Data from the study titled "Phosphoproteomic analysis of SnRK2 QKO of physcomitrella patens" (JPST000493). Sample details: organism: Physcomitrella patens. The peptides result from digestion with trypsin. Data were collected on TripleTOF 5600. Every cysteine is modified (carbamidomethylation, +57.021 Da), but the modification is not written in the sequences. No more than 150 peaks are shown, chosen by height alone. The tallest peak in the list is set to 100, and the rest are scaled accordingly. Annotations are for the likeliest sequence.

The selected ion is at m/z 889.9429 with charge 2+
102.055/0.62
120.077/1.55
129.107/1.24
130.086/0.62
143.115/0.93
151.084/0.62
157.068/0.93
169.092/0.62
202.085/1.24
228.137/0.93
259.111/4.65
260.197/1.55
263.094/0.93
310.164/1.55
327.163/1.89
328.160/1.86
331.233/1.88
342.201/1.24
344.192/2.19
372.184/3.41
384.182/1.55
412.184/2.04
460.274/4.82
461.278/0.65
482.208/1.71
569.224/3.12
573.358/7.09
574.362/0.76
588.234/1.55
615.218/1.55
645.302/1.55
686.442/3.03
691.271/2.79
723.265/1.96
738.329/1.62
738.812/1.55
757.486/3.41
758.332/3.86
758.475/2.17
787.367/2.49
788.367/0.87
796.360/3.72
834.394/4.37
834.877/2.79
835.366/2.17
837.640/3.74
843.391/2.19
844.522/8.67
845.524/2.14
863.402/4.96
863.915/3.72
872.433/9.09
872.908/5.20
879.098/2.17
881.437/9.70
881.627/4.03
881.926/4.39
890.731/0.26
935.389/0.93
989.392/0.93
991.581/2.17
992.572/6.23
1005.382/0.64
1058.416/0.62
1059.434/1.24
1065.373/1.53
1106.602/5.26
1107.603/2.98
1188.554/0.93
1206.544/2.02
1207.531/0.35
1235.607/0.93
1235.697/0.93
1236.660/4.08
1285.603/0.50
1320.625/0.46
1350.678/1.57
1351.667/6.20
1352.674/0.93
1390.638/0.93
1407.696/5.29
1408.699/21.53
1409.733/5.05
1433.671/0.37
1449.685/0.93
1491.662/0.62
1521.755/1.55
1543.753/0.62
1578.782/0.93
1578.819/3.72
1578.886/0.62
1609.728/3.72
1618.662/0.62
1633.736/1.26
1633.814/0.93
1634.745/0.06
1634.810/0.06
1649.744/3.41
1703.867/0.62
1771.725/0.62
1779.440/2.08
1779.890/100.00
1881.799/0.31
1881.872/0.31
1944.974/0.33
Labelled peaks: y2 +LK (260.197); y3 +A (331.233); y4 +E (460.274); y5 +I (573.358); y6 +I (686.442); y7 +A (757.486); y8 +S (844.522); y9 +F (991.581); y10 +D (1106.602); y12 +DE (1350.678); y13 +G (1407.696); b2 +SN (202.085); b4 +GL (372.184); b9 (935.389); b12 +SAI (1206.544); y1-NH3 (130.086); b5-NH3 (412.184); b10-NH3 (1005.382); a4 (344.192); p-NH3^2+ (881.437); imm E (102.055); y4 iso1 (461.278); y5 iso1 (574.362); y8 iso1 (845.524); y10 iso1 (1107.603)
Proposed sequence: SNGLGDEDFSAIIEALK (firm)
Formula: C77H123N19O29 | Calculated monoisotopic mass: 1777.8734 Da | Mass error: -1.2 ppm | Bonds covered: 12 of 16 | Measured neutral mass: 1777.871 Da | Residues whose order the peaks leave open: S1-N2, G3-L4, D6-E7, L16-K17